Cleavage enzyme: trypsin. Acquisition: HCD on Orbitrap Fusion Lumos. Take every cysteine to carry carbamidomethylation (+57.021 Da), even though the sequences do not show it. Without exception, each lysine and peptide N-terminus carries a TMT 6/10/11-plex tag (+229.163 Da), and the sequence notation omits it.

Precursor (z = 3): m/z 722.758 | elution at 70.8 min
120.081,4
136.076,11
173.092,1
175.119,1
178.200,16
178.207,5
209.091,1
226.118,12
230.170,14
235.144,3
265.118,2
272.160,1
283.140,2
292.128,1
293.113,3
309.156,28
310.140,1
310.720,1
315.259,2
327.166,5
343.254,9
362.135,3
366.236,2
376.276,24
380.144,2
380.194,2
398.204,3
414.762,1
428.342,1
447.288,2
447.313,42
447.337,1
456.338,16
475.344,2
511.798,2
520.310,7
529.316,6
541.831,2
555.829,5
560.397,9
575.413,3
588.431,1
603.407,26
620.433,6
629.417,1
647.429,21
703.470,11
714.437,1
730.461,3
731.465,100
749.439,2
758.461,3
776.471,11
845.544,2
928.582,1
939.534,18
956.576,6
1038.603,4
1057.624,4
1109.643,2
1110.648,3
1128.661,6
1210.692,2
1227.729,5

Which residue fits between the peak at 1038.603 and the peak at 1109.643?
That is a gap of 71.040, so it matches alanine (A) (residue mass 71.037).

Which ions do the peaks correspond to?
  120.081 F immonium
  136.076 Y immonium
  173.092 TA internal
  226.118 QP internal
  230.170 cleaved tag
  265.118 YE-28 internal
  272.160 TAV internal
  293.113 YE internal
  309.156 PQT-18 internal
  315.259 a(1)
  327.166 PQT internal
  343.254 b(1)
  362.135 YES-18 internal
  376.276 y(1)
  380.144 YES internal
  398.204 PQTA internal
  428.342 a(2)
  447.313 y(2)
  456.338 b(2)
  560.397 y(3)
  575.413 a(3)
  603.407 b(3)
  629.417 y(4)-18
  647.429 y(4)
  703.470 a(4)
  714.437 b(4)-17
  731.465 b(4)
  758.461 y(5)-18
  776.471 y(5)
  928.582 a(6)
  939.534 y(6)
  956.576 b(6)
  1038.603 y(7)
  1057.624 b(7)
  1109.643 y(8)
  1110.648 b(8)-18
  1128.661 b(8)
  1210.692 y(9)
  1227.729 b(9)

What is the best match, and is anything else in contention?
ILFQPQTAVYESLAK
Confidence: confident

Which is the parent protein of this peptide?
SEC24 homolog D, COPII coat complex component (Sec24d, Q6NXL1), residues 609 to 623.